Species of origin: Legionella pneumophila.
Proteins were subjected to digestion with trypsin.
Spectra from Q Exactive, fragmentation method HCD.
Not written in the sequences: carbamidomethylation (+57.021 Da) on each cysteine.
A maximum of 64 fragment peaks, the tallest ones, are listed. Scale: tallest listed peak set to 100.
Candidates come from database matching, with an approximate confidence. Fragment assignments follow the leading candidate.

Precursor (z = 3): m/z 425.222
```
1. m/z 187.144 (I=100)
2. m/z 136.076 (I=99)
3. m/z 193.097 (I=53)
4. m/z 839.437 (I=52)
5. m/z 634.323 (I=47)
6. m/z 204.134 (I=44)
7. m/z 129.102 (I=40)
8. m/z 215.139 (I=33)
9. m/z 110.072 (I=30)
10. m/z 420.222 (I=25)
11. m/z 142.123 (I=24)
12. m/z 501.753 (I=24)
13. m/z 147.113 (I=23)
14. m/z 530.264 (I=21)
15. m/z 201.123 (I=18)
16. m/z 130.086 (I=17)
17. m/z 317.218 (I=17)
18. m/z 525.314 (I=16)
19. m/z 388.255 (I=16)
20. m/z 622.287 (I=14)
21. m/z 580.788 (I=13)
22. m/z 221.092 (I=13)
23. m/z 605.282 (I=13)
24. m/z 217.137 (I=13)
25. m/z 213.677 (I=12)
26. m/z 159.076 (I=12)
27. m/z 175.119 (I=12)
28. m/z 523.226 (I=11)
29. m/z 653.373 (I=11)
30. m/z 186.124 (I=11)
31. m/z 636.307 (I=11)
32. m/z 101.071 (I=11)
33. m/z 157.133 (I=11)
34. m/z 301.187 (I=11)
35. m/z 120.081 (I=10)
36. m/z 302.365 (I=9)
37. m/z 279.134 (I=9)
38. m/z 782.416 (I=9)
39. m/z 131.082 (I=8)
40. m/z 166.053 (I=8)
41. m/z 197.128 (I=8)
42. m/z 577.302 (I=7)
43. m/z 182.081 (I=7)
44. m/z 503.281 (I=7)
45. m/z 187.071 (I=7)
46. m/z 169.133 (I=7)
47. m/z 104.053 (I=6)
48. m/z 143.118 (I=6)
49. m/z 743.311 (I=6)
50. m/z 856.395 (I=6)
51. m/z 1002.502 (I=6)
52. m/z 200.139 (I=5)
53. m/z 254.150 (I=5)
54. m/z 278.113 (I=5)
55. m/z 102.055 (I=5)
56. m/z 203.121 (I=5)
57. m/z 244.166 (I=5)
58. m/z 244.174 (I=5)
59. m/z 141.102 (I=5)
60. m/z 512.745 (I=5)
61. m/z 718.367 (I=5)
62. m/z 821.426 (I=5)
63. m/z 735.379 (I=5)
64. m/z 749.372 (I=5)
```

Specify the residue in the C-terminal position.
Residue: lysine (K).

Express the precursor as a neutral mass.
Multiplying (m/z − 1.00728) by 3 gives a neutral mass of 1272.644 Da.

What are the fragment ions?
147.113: y1 +K, 204.134: y2 +G, 317.218: y3 +L, 388.255: y4 +A, 525.314: y5 +H, 653.373: y6 +Q, 782.416: y7 +E, 839.437: y8 +G, 420.222: y8++, 1002.502: y9 +Y, 501.753: y9++, 530.264: y10++ +G, 580.788: y11++ +T, 215.139: b2 +IT, 129.102: y1-H2O, 130.086: y1-NH3, 186.124: y2-H2O, 821.426: y8-H2O, 197.128: b2-H2O, 254.150: b3-H2O, 187.144: a2, 244.166: a3, 131.082: internal TG-CO, 159.076: internal TG, 187.071: internal GE, 193.097: internal GY-CO, 221.092: internal GY, 278.113: internal GYG, 101.071: Imm-Q, 102.055: Imm-E, 110.072: Imm-H, 136.076: Imm-Y

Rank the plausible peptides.
ITGYGEQHALGK
Confidence: very strong
Could also be: n/a

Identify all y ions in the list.
y1, y2, y3, y4, y5, y6, y7, y8, y9, y10 and y11.

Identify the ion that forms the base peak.
mz=187.144; ion=a2; description=the first 2 residues (IT), charge 1+, minus CO

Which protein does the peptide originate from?
cyclic-guanylate-specific phosphodiesterase (O6C86_04120, A0AAP3HDN9), residues 247 to 258; number of other genes with the same peptide: 2.

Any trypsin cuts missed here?
The peptide contains none.